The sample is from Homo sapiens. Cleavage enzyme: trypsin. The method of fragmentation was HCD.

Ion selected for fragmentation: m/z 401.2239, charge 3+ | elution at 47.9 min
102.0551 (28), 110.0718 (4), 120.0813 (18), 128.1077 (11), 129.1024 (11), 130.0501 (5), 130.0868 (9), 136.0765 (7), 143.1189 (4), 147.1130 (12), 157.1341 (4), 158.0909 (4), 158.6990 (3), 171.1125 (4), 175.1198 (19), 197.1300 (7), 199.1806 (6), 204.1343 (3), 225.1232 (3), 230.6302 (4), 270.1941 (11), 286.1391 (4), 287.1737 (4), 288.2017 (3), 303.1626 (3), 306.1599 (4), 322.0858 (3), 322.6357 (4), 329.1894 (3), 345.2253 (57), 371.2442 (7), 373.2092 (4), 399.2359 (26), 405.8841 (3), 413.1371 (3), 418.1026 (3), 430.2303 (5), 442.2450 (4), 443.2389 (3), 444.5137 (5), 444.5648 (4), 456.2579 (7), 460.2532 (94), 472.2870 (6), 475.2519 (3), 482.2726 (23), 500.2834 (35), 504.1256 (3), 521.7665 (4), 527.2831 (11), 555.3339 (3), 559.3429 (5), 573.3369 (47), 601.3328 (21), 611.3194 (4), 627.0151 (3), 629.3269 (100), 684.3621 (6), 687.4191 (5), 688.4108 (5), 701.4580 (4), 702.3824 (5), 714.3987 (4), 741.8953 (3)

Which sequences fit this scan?
RLETELDGLR
Match confidence: very strong, 99%
Could also be: n/a

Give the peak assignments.
102.0551	Imm-E
143.1189	internal GL-28
158.0909	y1-17
171.1125	internal GL
175.1198	y1
230.6302	y4(2+)
270.1941	b2
286.1391	internal LDG
287.1737	y5(2+)
288.2017	y2
306.1599	b5-18(2+)
345.2253	y3
371.2442	a3
399.2359	b3
442.2450	y4-18
460.2532	y4
472.2870	a4
482.2726	b4-18
500.2834	b4
573.3369	y5
601.3328	parent(2+)
611.3194	b5-18
629.3269	b5
702.3824	y6

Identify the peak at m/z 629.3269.
m/z 629.3269 is assigned as b5, that is, the first 5 residues (RLETE), charge 1+.

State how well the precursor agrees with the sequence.
The expected m/z is 401.2227, making the error +3.0 ppm.

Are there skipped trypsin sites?
1, after R1.

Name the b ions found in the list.
b2, b3, b4 and b5.